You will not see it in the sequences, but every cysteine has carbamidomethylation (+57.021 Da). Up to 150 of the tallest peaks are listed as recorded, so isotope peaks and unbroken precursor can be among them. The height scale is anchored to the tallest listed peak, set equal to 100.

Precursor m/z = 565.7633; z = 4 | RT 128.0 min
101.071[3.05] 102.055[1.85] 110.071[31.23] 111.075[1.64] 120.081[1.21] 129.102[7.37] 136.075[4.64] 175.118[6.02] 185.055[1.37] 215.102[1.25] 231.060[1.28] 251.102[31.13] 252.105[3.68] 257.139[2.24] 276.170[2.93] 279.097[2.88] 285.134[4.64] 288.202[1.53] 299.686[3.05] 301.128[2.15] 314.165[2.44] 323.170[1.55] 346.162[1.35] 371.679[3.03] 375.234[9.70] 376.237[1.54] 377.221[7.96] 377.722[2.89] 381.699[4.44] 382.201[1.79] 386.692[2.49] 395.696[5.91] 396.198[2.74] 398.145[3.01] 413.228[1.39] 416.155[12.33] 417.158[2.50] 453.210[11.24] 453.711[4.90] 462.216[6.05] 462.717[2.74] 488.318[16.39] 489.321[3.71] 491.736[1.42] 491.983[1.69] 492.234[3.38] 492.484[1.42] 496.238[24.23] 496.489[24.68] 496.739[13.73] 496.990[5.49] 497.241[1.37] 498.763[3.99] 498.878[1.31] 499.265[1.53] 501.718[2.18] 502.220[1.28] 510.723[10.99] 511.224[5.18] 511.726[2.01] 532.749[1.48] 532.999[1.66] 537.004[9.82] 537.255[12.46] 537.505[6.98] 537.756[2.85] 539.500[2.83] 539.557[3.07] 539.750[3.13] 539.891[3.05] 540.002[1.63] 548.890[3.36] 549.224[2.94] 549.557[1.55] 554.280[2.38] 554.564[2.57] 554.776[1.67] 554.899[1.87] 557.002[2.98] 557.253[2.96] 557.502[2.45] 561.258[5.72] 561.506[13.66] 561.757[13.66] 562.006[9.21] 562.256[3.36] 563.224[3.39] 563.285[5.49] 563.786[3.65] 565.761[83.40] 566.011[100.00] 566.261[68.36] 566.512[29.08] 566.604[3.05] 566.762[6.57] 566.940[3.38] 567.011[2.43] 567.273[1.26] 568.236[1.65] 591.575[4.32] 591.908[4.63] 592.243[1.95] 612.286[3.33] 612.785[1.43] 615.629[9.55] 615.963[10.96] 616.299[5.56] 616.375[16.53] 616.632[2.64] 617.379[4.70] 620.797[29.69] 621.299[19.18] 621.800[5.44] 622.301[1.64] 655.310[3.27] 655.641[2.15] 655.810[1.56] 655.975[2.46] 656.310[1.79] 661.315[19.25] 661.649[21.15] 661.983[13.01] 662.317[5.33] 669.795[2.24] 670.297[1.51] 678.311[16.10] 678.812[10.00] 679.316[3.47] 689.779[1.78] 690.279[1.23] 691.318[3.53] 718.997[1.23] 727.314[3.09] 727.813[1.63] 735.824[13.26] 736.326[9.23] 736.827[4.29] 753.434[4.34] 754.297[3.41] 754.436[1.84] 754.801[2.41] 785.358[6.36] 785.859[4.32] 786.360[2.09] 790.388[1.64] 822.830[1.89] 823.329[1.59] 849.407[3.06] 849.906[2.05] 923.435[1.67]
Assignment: DYHFKVDN(deam)DENEHQLSLR
Conf.: high, 99%
Modified residues: deamidation on N8 | Error: +2.1 ppm | Intensity explained: 90% | Organism: Homo sapiens | Neutral mass: 2259.024 Da | Order taken from the database: none
Interpreted peaks: 101.071 is Imm-Q | 102.055 is Imm-E | 110.071 is Imm-H | 111.075 is Imm-H isotope | 120.081 is Imm-F | 136.075 is Imm-Y | 175.118 is y1 | 215.102 is int. VD | 231.060 is int. DN(deam) | 251.102 is a2 | 252.105 is a2 isotope | 257.139 is int. HF-CO | 276.170 is int. FK | 279.097 is b2 | 285.134 is int. HF | 288.202 is y2 | 299.686 is y5-H2O++ | 301.128 is int. YH | 346.162 is b5++ | 375.234 is y3 | 376.237 is y3 isotope | 377.221 is y6++ | 377.722 is y6++ isotope | 386.692 is b6-H2O++ | 395.696 is b6++ | 396.198 is b6++ isotope | 398.145 is b3-H2O | 413.228 is int. HFK | 416.155 is b3 | 417.158 is b3 isotope | 453.210 is b7++ | 453.711 is b7++ isotope | 488.318 is y4 | 489.321 is y4 isotope | 496.238 is y16++++ | 496.489 is y16++++ isotope | 496.739 is y16++++ 2nd isotope | 496.990 is y16++++ 3rd isotope | 498.763 is y8++ | 499.265 is y8++ isotope | 501.718 is b8-H2O++ | 502.220 is b8-H2O++ isotope | 510.723 is b8++ | 511.224 is b8++ isotope | 511.726 is b8++ 2nd isotope | 537.004 is y17++++ | 537.255 is y17++++ isotope | 537.505 is y17++++ 2nd isotope | 537.756 is y17++++ 3rd isotope | 548.890 is b13+++ | 549.224 is b13+++ isotope | 549.557 is b13+++ 2nd isotope | 554.280 is y9-H2O++ | 561.258 is prec-H2O++++ | 561.506 is prec-NH3++++ | 561.757 is prec-NH3++++ isotope | 562.006 is prec-NH3++++ 2nd isotope | 562.256 is prec-NH3++++ 3rd isotope | 563.224 is b4 | 563.285 is y9++ | 563.786 is y9++ isotope | 565.761 is prec++++ | 566.011 is prec++++ isotope | 566.261 is prec++++ 2nd isotope | 566.512 is prec++++ 3rd isotope | 568.236 is b9++ | 591.575 is b14+++ | 591.908 is b14+++ isotope | 592.243 is b14+++ 2nd isotope | 612.286 is y10-NH3++ | 612.785 is y10-NH3++ isotope | 615.629 is y15+++ | 615.963 is y15+++ isotope | 616.299 is y15+++ 2nd isotope | 616.375 is y5 | 616.632 is y15+++ 3rd isotope | 617.379 is y5 isotope | 620.797 is y10++ | 621.299 is y10++ isotope | 621.800 is y10++ 2nd isotope | 622.301 is y10++ 3rd isotope | 661.315 is y16+++ | 661.649 is y16+++ isotope | 661.983 is y16+++ 2nd isotope | 662.317 is y16+++ 3rd isotope | 669.795 is y11-NH3++ | 670.297 is y11-NH3++ isotope | 678.311 is y11++ | 678.812 is y11++ isotope | 679.316 is y11++ 2nd isotope | 689.779 is b11++ | 690.279 is b11++ isotope | 691.318 is b5 | 727.314 is y12-NH3++ | 727.813 is y12-NH3++ isotope | 735.824 is y12++ | 736.326 is y12++ isotope | 736.827 is y12++ 2nd isotope | 753.434 is y6 | 754.297 is b12++ | 754.436 is y6 isotope | 754.801 is b12++ isotope | 785.358 is y13++ | 785.859 is y13++ isotope | 786.360 is y13++ 2nd isotope | 790.388 is b6 | 822.830 is b13++ | 823.329 is b13++ isotope | 849.407 is y14++ | 849.906 is y14++ isotope

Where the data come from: This one is from Homo sapiens. Sample details: material: cells; strain: 143B.TK- and its rho0 derivative (mixed); method: SILAC labelling, Q Exactive; silac mix: rho0 cells versus parental 143B.TK- cells; fraction: pH 4. The proteins were cleaved with trypsin. The experiment used HCD for fragmentation.